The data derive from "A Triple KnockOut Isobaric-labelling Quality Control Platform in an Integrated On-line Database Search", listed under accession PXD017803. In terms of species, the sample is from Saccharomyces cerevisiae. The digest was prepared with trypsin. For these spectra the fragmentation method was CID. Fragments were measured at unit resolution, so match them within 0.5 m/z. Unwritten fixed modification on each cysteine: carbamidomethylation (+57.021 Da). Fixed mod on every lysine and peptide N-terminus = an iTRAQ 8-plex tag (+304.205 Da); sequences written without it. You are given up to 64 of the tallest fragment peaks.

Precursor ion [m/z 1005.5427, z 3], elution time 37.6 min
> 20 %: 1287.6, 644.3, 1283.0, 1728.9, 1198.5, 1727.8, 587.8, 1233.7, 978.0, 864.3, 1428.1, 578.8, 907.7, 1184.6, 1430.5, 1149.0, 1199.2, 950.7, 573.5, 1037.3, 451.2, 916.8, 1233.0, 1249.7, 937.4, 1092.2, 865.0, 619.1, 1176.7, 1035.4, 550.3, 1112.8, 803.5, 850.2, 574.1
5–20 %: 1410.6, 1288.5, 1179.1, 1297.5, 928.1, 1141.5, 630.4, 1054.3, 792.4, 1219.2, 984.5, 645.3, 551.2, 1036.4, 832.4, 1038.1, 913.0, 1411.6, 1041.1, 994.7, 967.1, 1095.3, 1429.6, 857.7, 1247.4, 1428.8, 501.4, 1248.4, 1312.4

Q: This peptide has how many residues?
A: It contains 21 residues.

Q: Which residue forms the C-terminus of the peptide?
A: Lysine, K.

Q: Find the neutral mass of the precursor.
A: The neutral mass is 3013.606 Da, from (m/z − 1.00728) × 3.

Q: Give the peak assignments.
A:
b9: 1287.6
b9++: 644.3
b20++: 1283.0
y12 M+1: 1728.9
y12: 1727.8
b8++: 587.8
y12++: 864.3
y5 or b14-H2O++: 907.7
b7: 1037.3
y1: 451.2
b14++: 916.8
b19++: 1233.0
b18++: 1176.7
y2: 550.3
y9: 1410.6
b9 M+1: 1288.5
y8: 1297.5
b16++: 1054.3
y4: 792.4
y9 M+1: 1411.6
y20++: 1312.4

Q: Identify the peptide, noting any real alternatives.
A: SPTCTVSHIPGYINYLDELVK (very strong, 99%)

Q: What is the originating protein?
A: Peroxiredoxin AHP1 (AHP1, P38013), residues 59 to 79.

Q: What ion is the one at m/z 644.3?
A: For m/z 644.3, the assignment is b9++: the first 9 residues (SPTCTVSHI), charge 2+.